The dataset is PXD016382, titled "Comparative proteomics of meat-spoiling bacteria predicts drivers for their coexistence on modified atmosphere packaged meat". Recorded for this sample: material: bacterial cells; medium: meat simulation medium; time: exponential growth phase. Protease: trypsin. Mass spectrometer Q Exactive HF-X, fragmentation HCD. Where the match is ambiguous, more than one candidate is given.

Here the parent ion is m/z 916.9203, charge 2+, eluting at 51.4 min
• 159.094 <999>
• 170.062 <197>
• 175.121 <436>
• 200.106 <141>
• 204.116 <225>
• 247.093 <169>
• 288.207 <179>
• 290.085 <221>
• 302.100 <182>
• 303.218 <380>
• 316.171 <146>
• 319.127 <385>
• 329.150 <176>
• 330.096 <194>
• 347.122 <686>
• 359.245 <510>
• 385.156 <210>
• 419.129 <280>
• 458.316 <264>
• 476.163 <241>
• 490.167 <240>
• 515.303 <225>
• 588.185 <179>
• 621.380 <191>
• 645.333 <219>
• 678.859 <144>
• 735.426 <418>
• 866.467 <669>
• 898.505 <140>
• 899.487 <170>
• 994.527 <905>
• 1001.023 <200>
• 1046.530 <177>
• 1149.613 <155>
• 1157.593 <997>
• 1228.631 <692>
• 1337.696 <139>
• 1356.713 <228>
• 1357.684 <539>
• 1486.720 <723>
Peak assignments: {"175.121": "y1", "288.207": "y2", "359.245": "y3", "458.316": "y4", "621.380": "y5", "735.426": "y6", "866.467": "y7", "994.527": "y8", "1157.593": "y9", "1228.631": "y10", "1357.684": "y11", "1486.720": "y12", "347.122": "b2", "476.163": "b3", "319.127": "a2", "290.085": "int C[+57.0215]E", "419.129": "int C[+57.0215]EE", "490.167": "int C[+57.0215]EEA", "159.094": "Imm-W"}
Ranked matches:
1. WC[+57.0215]EEAYQMNYVALR, confident
Theoretical neutral mass: 1831.8022 Da; Bonds covered: 12 of 13; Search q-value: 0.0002; Observed mass: 1831.826 Da; Order not shown by the fragments: W1-C2